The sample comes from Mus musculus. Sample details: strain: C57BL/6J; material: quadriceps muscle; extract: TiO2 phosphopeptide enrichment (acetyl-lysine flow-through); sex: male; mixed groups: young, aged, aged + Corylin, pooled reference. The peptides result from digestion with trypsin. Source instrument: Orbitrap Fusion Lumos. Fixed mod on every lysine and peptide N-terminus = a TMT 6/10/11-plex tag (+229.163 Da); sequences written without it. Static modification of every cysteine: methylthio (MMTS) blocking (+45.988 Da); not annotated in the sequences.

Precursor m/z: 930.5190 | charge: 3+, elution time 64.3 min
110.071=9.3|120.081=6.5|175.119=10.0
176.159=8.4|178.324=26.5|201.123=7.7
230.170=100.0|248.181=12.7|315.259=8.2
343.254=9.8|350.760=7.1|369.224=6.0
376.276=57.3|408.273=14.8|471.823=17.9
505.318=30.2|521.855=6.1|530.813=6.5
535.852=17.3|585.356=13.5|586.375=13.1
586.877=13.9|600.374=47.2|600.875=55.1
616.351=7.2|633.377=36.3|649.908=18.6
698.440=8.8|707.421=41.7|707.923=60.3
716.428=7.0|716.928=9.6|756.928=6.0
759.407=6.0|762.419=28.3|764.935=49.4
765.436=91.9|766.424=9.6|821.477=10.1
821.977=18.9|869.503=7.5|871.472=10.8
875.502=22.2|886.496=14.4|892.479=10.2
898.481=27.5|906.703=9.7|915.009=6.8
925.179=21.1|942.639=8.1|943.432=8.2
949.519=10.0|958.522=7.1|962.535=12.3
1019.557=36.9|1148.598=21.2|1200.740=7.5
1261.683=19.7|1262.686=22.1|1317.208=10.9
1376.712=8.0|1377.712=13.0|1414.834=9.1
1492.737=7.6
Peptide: IKLEQQ(deam)VDDLEGSLEQEK
Estimated probability: 95%
Molecular formula: C113[13C]12H208N25[15N]3O42
Calculated monoisotopic mass: 2788.5315 Da
Precursor error: +1.3 ppm
Share of listed intensity explained: 64%
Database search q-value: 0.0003
Neutral mass: 2788.535 Da
Order taken from the database: L3-E4
Peak assignments: 201.123 = int. SL, 230.170 = tag ion, 315.259 = a1, 343.254 = b1, 350.760 = b2²⁺, 376.276 = y1, 471.823 = b4²⁺, 505.318 = y2, 535.852 = b5²⁺, 600.374 = b6²⁺, 600.875 = b6²⁺ 13C, 616.351 = y3-NH3, 633.377 = y3, 649.908 = b7²⁺, 707.421 = b8²⁺, 707.923 = b8²⁺ 13C, 762.419 = y4, 764.935 = b9²⁺, 821.477 = b10²⁺, 821.977 = b10²⁺ 13C, 875.502 = y5, 942.639 = b4, 949.519 = b13-NH3²⁺, 962.535 = y6, 1019.557 = y7, 1148.598 = y8, 1261.683 = y9, 1262.686 = y9 13C, 1376.712 = y10, 1377.712 = y10 13C